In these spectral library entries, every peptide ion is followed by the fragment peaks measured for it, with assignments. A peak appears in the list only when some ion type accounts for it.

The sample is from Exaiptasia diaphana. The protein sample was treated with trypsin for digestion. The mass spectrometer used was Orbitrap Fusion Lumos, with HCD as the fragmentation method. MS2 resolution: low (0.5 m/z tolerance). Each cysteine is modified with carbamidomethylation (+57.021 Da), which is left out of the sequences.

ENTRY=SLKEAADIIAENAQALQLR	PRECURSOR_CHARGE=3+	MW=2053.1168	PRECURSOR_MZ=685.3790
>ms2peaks
1. 173.11 [193] (a2)
2. 175.18 [232] (y1)
3. 201.12 [300] (b2)
4. 288.25 [241] (y2)
5. 400.47 [150] (y7^2)
6. 414.82 [156] (b8^2)
7. 416.33 [329] (y3)
8. 458.24 [140] (b4)
9. 471.32 [150] (b9^2)
10. 507.02 [125] (b10^2)
11. 529.40 [515] (y4 or b5)
12. 600.44 [731] (y5 or b6)
13. 628.40 [257] (b12^2)
14. 711.43 [164] (y6-17)
15. 715.44 [555] (b7)
16. 716.41 [205] (b7+i)
17. 728.50 [662] (y6)
18. 729.51 [239] (y6+i)
19. 799.54 [406] (y7)
20. 828.50 [999] (b8)
21. 829.49 [408] (b8+i)
22. 896.51 [161] (y8-17)
23. 913.56 [610] (y8)
24. 914.55 [279] (y8+i)
25. 941.56 [279] (b9)
26. 942.55 [154] (b9+i)
27. 1025.57 [160] (y9-17)
28. 1042.64 [429] (y9)
29. 1043.67 [218] (y9+i)
30. 1096.60 [244] (y10-17)
31. 1097.56 [178] (y10-17+i)
32. 1113.64 [497] (y10)
33. 1114.66 [226] (y10+i)
Certainty: 0.99

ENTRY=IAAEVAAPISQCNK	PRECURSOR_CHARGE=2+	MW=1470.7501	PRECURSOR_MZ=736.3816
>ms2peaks
1. 129.21 [287] (y1-18)
2. 147.15 [108] (y1)
3. 157.19 [156] (a2)
4. 185.16 [380] (b2)
5. 244.16 [145] (y2-17)
6. 256.18 [213] (b3)
7. 357.27 [88] (a4)
8. 385.26 [212] (b4)
9. 386.27 [69] (b4+i)
10. 421.31 [196] (y3)
11. 456.31 [129] (a5)
12. 484.30 [86] (b5)
13. 527.27 [85] (a6)
14. 549.25 [73] (y4)
15. 636.37 [325] (y5)
16. 637.45 [93] (y5+i)
17. 727.56 [81] (p-18^2)
18. 829.47 [114] (y7-17)
19. 846.47 [999] (y7)
20. 847.49 [327] (y7+i)
21. 917.51 [405] (y8)
22. 918.50 [175] (y8+i)
23. 988.58 [538] (y9)
24. 989.59 [214] (y9+i)
25. 1087.58 [181] (y10)
26. 1088.55 [109] (y10+i)
Certainty: 0.99

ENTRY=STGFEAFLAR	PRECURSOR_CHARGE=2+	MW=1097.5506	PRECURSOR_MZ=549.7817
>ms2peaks
1. 120.09 [999] (imm. F)
2. 161.08 [343] (a2)
3. 171.11 [285] (b2-18)
4. 175.15 [471] (y1)
5. 189.13 [244] (b2)
6. 228.14 [316] (b3-18 or y2-18)
7. 246.22 [281] (b3 or y2)
8. 359.26 [215] (y3)
9. 365.25 [194] (a4)
10. 506.38 [367] (y4)
11. 577.46 [574] (y5)
12. 578.38 [250] (y5+i)
13. 706.51 [671] (y6)
14. 707.48 [328] (y6+i)
15. 712.44 [164] (a7)
16. 853.57 [316] (y7)
17. 910.57 [834] (y8)
Certainty: 0.99

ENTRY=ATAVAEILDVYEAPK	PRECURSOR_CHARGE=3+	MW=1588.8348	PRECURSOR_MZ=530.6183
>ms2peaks
1. 129.19 [246] (y1-18)
2. 136.12 [334] (imm. Y)
3. 145.16 [173] (a2)
4. 147.18 [185] (y1)
5. 173.12 [258] (b2)
6. 226.19 [419] (y2-18 or b3-18)
7. 244.25 [866] (y2)
8. 315.25 [485] (y3)
9. 343.25 [251] (b4)
10. 385.37 [166] (b8^2)
11. 414.26 [163] (b5)
12. 426.29 [174] (y4-18)
13. 444.31 [304] (y4)
14. 525.27 [260] (b6-18)
15. 543.33 [389] (b6)
16. 607.37 [803] (y5)
17. 608.37 [303] (y5+i)
18. 638.42 [219] (b12^2 or b7-18)
19. 656.43 [172] (b7)
20. 706.42 [387] (y6)
21. 707.46 [160] (y6+i)
22. 821.46 [999] (y7)
23. 822.42 [442] (y7+i)
24. 934.54 [313] (y8)
25. 935.50 [169] (y8+i)
Certainty: 0.99